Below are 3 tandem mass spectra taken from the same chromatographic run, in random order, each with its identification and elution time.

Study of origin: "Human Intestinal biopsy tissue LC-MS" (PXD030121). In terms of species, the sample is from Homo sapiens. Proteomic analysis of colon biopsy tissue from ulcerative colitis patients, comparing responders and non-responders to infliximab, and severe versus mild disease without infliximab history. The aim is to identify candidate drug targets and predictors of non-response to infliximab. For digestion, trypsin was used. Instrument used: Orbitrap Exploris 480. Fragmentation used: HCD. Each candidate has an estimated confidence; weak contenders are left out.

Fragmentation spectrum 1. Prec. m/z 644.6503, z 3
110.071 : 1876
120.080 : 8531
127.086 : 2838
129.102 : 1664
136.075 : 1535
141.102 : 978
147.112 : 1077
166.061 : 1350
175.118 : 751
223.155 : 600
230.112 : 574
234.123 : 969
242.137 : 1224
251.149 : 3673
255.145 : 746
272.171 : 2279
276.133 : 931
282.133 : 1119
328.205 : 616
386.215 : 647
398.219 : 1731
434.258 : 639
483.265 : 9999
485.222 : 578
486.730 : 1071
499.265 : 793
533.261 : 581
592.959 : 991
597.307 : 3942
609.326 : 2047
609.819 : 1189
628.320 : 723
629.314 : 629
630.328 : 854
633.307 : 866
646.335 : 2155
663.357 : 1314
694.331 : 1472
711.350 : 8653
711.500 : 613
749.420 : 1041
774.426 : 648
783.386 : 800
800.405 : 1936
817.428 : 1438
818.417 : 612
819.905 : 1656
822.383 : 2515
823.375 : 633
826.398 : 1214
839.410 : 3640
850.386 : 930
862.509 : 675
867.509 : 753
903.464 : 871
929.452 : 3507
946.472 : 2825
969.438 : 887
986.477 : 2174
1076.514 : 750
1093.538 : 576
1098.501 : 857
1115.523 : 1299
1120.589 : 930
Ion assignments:
  175.118 y1 +R
  272.171 y2 +P
  386.215 y3 +N
  483.265 y4 +P
  242.137 y4^2+
  597.307 y5 +N
  711.350 y6 +N
  839.410 y7 +Q
  986.477 y8 +F
  1115.523 y9 +E
  251.149 b2 +IH
  398.219 b3 +F
  499.265 b4 +T
  646.335 b5 +F
  817.428 b6 +K[Carbamyl]
  946.472 b7 +E
  1093.538 b8 +F
  255.145 y2-NH3
  694.331 y6-NH3
  822.383 y7-NH3
  969.438 y8-NH3
  485.222 y8-NH3^2+
  1098.501 y9-NH3
  628.320 b5-H2O
  800.405 b6-NH3
  929.452 b7-NH3
  1076.514 b8-NH3
  223.155 a2
  276.133 FQ internal
  110.071 imm(H)
  120.080 imm(F)
Proposed peptide: IHFTFK[Carbamyl]EFQNNPNPR
How sure: 0.90
Also possible: n/a
Elution time: 50.5 minutes

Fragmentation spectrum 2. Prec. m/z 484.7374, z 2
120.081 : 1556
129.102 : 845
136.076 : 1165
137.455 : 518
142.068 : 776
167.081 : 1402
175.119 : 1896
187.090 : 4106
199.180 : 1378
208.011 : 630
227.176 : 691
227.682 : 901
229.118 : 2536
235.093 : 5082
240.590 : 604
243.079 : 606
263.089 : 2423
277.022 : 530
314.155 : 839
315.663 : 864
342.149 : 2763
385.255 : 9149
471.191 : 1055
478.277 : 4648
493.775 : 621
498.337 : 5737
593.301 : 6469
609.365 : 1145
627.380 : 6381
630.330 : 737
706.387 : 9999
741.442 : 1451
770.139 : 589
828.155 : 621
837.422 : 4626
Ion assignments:
  175.119 y1 +R
  478.277 y4 +GVF
  593.301 y5 +D
  706.387 y6 +I
  837.422 y7 +M
  263.089 b2 +MM
  235.093 a2
  229.118 ID internal
  120.081 imm(F)
Proposed peptide: MMIDGVFR
How sure: 0.99
Also possible: n/a
Elution time: 52.9 minutes

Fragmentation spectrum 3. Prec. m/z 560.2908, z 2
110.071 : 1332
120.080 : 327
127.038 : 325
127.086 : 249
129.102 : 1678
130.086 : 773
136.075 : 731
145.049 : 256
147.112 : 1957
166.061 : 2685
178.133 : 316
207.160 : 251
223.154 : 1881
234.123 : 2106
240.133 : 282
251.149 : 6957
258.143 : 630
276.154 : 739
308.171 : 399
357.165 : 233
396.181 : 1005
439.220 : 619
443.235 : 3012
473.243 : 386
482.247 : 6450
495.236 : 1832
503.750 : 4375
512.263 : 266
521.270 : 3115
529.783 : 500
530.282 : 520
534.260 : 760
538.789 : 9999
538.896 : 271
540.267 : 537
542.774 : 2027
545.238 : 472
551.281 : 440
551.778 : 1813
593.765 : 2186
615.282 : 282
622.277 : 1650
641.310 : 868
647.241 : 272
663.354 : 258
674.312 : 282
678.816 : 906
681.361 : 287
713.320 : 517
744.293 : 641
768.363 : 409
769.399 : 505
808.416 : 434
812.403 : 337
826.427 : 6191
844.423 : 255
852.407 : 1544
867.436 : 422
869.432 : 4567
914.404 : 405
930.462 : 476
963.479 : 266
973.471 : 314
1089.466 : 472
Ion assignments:
  147.112 y1 +K
  276.154 y2 +E
  439.220 y3 +Y
  540.267 y4 +T
  641.310 y5 +T
  812.403 y6 +K[Carbamyl]
  869.432 y7 +G
  503.750 y8^2+ +H
  251.149 b2 +LH
  308.171 b3 +G
  681.361 b6 +K[Carbamyl]TT
  844.423 b7 +Y
  973.471 b8 +E
  129.102 y1-H2O
  130.086 y1-NH3
  258.143 y2-H2O
  852.407 y7-NH3
  495.236 y8-NH3^2+
  663.354 b6-H2O
  826.427 b7-H2O
  223.154 a2
  551.281 precursor-H2O^2+
  551.778 precursor-NH3^2+
  110.071 imm(H)
  136.075 imm(Y)
Proposed peptide: LHGK[Carbamyl]TTYEK
How sure: 0.90
Also possible: n/a
Elution time: 5.6 minutes